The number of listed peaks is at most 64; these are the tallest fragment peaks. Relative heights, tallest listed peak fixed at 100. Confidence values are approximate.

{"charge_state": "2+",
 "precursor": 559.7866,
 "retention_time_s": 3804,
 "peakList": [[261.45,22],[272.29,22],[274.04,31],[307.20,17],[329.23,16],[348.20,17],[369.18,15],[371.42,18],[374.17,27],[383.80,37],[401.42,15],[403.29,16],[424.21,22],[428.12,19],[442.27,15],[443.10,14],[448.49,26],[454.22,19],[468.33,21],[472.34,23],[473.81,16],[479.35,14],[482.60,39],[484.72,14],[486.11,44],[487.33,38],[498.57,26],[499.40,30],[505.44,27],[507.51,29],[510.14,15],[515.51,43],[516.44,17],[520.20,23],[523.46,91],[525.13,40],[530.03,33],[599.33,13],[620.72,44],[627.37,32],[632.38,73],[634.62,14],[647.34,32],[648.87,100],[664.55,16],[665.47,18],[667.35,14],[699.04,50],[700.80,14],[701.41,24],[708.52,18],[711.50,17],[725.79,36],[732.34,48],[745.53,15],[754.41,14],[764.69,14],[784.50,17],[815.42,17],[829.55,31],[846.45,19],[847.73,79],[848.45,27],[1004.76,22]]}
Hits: {"[Gln->pyro-Glu]-QYVLC[Carbamidomethyl]TVPR": "almost certain"}
Modified residues: cyclisation to pyroglutamate on the N-terminus and carbamidomethylation on C5
Molecular formula: C50H79N13O14S
Matched intensity: 12%
Backbone bonds with an ion: 5 of 8
Annotated peaks: y2 = 272.29, y3 = 371.42, b3 = 374.17, y4 = 472.34, y5 = 632.38, b5 = 647.34, y6 = 745.53

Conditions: Origin (species): Sus scrofa domesticus. SDS protein extraction, SDS-PAGE (4-20%) cut into 20 bands, in-gel digestion, C18 zip-tip cleanup; nanoLC (PepMap C18 50 cm, 90 min gradient) on LTQ Orbitrap Velos, positive DDA top-20 CID. Proteins were digested with trypsin. Fragmentation was carried out by CID, with LTQ Orbitrap Velos as the instrument. Low-resolution MS/MS; allow 0.5 m/z on fragment masses.